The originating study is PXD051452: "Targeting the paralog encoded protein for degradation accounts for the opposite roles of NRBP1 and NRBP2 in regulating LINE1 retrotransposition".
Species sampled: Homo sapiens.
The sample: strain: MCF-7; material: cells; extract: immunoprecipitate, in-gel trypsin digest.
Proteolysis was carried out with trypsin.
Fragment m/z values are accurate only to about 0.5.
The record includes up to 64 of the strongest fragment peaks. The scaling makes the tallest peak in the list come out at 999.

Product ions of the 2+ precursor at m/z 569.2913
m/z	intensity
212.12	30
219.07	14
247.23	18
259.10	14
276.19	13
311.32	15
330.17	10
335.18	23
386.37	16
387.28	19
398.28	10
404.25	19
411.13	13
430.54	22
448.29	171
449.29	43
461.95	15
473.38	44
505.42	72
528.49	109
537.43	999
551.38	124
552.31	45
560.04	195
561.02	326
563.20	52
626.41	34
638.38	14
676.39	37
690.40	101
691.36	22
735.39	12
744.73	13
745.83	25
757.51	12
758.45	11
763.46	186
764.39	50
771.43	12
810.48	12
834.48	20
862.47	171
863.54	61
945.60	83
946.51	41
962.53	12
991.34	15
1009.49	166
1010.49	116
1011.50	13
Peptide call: KM(+15.99)VSLDIC(+57.02)R 0.99
Mods: oxidation on M2 and carbamidomethylation on C8
Chemical formula: C46H84N14O15S2
Error: -0.1 ppm
Explained intensity: 42%
Backbone bonds with an ion: 7 of 8
Protein match: Probable ATP-dependent RNA helicase DDX41 (DDX41, Q9UJV9)
Residues: 331-339
Order not fixed by the main ion series: C8-R9
Fragment matches: 560.04 = parent-H2O++, 763.46 = y(6)+, 862.47 = y(7)+, 448.29 = y(3)+, 1009.49 = y(8)+, 1010.49 = y(8)+ isotope, 690.40 = b(6)+, 945.60 = b(8)-H2O+, 505.42 = y(8)++, 863.54 = y(7)+ isotope, 563.20 = y(4)+, 764.39 = y(6)+ isotope, 449.29 = y(3)+ isotope, 676.39 = y(5)+, 335.18 = y(2)+, 691.36 = b(6)+ isotope